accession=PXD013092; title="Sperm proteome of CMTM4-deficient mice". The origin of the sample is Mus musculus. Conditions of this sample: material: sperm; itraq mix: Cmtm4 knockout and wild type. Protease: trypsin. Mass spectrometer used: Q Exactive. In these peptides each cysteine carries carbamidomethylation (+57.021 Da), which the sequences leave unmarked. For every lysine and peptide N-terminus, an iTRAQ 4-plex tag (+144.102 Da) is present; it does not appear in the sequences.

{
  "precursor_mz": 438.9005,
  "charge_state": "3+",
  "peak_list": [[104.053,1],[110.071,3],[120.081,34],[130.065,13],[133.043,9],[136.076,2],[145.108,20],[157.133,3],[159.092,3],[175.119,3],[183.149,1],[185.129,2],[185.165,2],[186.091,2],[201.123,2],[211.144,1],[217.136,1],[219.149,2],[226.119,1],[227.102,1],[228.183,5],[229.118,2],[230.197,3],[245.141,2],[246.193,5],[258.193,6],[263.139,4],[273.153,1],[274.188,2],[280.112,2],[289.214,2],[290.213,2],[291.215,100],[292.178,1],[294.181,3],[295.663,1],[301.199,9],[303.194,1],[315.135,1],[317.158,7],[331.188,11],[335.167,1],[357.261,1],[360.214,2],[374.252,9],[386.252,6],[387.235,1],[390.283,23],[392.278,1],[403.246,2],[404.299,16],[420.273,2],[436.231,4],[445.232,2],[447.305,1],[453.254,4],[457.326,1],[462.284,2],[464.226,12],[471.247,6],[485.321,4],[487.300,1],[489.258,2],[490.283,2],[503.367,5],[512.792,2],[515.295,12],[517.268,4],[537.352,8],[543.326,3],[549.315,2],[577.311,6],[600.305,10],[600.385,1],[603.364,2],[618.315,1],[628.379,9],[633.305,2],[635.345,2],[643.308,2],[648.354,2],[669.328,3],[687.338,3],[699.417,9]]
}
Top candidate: WWTCFVK
Match confidence: high, 99%
Other candidates: none
PTMs: only the fixed ones
Mass error: -2.9 ppm
Explained intensity: 48%
Source protein: Actin-related protein 2/3 complex subunit 3 (Arpc3, Q9JM76)
Position in protein: 159-165
Neutral mass: 1313.680 Da
Fragment ions: [(291.215, "y_1"), (120.081, "immonium F"), (390.283, "y_2"), (145.108, "whole tag"), (331.188, "b_1"), (600.305, "b_3-H2O"), (133.043, "immonium C(cam)"), (537.352, "y_3"), (517.268, "b_2"), (159.092, "immonium W"), (274.188, "y_1-NH3"), (303.194, "a_1"), (618.315, "b_3")]